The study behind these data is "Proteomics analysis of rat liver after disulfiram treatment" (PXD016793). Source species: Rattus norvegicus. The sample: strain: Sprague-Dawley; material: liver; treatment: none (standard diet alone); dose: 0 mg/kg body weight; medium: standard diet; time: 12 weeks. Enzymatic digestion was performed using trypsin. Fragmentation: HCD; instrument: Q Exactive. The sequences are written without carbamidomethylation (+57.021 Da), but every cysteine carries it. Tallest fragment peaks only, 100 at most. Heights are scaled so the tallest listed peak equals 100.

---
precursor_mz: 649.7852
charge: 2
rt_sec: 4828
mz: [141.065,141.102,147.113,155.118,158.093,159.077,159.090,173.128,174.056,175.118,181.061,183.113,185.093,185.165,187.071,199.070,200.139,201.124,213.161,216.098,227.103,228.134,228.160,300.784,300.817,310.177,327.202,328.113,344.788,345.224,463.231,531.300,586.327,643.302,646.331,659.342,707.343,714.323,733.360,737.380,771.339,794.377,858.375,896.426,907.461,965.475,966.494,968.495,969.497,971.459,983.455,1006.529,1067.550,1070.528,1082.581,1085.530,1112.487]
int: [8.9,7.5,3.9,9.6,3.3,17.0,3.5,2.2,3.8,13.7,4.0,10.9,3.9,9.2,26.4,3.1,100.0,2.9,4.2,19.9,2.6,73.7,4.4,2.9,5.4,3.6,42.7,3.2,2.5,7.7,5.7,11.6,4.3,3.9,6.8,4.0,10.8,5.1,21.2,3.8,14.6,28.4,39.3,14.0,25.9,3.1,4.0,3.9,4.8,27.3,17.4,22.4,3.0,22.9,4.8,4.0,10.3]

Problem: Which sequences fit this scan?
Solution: GEESYSDWGLR
Confidence: confident
Close rivals: -

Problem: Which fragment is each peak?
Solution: y1-NH3+ at 158.09; a2+ at 159.08; imm. W at 159.09; y1+ at 175.12; b2+ at 187.07; y3+ at 345.22; y4+ at 531.30; y5+ at 646.33; y6+ at 733.36; y7+ at 896.43; y8+ at 983.46; y9+ at 1112.49
Looks chimeric with: NIVLSGGSTM[Oxidation]FR [z=2] - b2+ at 228.13; b3+ at 327.20; y6+ at 714.32; y7+ at 771.34; y8+ at 858.38; y9+ at 971.46; y10+ at 1070.53